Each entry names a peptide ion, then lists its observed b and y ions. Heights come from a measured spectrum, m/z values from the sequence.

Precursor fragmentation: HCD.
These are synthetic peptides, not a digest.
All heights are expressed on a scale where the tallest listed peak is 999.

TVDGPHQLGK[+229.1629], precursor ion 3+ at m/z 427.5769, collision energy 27
201.123 130 b2+
316.150 10 b3+
376.276 50 y1+
406.253 80 y5++
433.297 180 y2+
454.779 70 y6++
483.290 280 y7++
540.804 999 y8++
546.381 160 y3+
590.338 90 y9++
674.440 90 y4+
811.499 20 y5+

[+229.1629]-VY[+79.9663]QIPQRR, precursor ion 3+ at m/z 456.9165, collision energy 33
166.114 20 y2++
175.119 210 y1+
230.143 20 y3++
278.669 999 y4++
329.239 80 b1+
331.220 10 y2+
335.211 50 y5++
399.241 30 y6++
459.279 30 y3+
520.755 60 y7++
556.331 200 y4+
572.268 160 b2+
597.815 110 b7++
700.327 430 b3+
813.411 190 b4+
1040.504 10 y7+

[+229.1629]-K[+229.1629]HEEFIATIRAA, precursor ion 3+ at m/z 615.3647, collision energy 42
161.092 90 y2+
294.218 320 b1++
317.193 110 y3+
362.747 310 b2++
427.268 410 b3++
491.790 999 b4++
531.325 160 y5+
565.324 929 b5++
602.362 340 y6+
621.866 420 b6++
629.333 40 y11++
657.385 260 b7++
707.908 60 b8++
715.446 160 y7+
764.450 70 b9++
862.515 230 y8+
982.572 40 b4+
991.557 210 y9+
1120.600 150 y10+
1257.659 130 y11+

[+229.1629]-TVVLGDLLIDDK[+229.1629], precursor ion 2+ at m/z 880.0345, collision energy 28
331.218 270 b1+
376.276 999 y1+
430.286 430 b2+
473.295 20 y6++
491.303 629 y2+
529.355 529 b3+
606.330 290 y3+
642.439 500 b4+
699.460 120 b5+
719.414 180 y4+
814.487 549 b6+
832.498 170 y5+
927.571 150 b7+
945.582 370 y6+
1040.655 180 b8+
1060.609 70 y7+
1117.630 310 y8+
1153.739 100 b9+
1230.714 190 y9+
1268.766 180 b10+
1329.783 100 y10+
1383.793 150 b11+
1428.851 60 y11+

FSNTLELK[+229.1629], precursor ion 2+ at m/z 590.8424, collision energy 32
235.108 90 b2+
349.151 50 b3+
376.276 519 y1+
450.198 100 b4+
489.360 599 y2+
618.402 999 y3+
692.325 30 b6+
731.486 460 y4+
805.409 20 b7+
832.534 170 y5+
946.577 50 y6+
1033.609 30 y7+

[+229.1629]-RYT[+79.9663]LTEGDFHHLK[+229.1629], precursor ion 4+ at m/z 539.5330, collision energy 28
193.639 10 b1++
275.171 20 b2++
313.713 999 y3++
365.678 130 b3++
376.276 440 y1+
382.242 110 y4++
455.777 729 y5++
472.744 30 b5++
489.360 619 y2+
537.265 50 b6++
541.801 120 y7++
556.257 270 b11+++
593.952 110 b12+++
606.322 90 y8++
623.289 639 b8++
626.419 230 y3+
656.846 110 y9++
696.824 140 b9++
713.388 170 y10++
765.353 170 b10++
1392.640 20 b9+